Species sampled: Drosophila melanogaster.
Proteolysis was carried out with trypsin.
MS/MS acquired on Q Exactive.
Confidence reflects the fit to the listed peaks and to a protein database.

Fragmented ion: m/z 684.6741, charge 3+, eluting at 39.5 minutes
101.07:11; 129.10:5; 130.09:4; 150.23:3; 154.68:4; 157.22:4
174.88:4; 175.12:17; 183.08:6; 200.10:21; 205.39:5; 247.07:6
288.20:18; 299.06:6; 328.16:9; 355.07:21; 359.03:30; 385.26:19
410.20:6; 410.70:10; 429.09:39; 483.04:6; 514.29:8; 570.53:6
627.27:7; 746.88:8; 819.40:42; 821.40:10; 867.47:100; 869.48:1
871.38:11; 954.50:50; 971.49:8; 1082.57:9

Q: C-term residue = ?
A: R (arginine).

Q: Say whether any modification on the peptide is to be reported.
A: Nope.

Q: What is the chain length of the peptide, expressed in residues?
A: 18 residues long.

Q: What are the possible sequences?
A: AQAQQQSEVQSPQQEPLR
Conf.: 0.99
Also possible: none

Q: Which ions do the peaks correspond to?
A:
101.07 → immonium Q
175.12 → y(1)+
183.08 → b(2)-NH3+
200.10 → b(2)+
288.20 → y(2)+
328.16 → int(QAQ)
385.26 → y(3)+
514.29 → y(4)+
867.47 → y(7)+
871.38 → b(8)+
954.50 → y(8)+
1082.57 → y(9)+

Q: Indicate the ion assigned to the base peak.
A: The peak at m/z 867.47 comes from y(7)+, that is, the last 7 residues (PQQEPLR), charge 1+.